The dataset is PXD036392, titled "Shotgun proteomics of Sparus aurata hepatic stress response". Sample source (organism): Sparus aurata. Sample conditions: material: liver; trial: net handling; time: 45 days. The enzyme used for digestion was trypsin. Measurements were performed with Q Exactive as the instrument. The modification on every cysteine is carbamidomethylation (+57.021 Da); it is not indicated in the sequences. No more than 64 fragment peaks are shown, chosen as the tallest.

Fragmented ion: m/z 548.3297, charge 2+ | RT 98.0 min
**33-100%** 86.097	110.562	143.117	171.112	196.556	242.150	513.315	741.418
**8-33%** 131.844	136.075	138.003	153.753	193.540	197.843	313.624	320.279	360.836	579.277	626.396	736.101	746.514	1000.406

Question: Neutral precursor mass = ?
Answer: 1094.645 Da, i.e. (m/z − 1.00728) × 2.

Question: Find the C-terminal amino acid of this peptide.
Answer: Arginine (R)

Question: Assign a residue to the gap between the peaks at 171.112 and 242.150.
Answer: They sit 71.038 apart, and that matches alanine (A) (residue mass 71.037).

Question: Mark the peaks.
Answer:
513.315 y5
626.396 y6
741.418 y7
171.112 b2
242.150 b3
143.117 a2
86.097 imm. L/I

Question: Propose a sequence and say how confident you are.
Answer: AVAIDLPALGR
How sure: 0.99

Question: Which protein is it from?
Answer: Putative protein-lysine deacylase ABHD14B (ABHD14B, A0A671W9Q2), residues 65 to 75.

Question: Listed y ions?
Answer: y5, y6 and y7.

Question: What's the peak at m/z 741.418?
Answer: m/z 741.418 represents y7, namely the last 7 residues (DLPALGR), charge 1+.

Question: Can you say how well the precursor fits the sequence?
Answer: By calculation the m/z is 548.3297, which means an error of 0.0 ppm.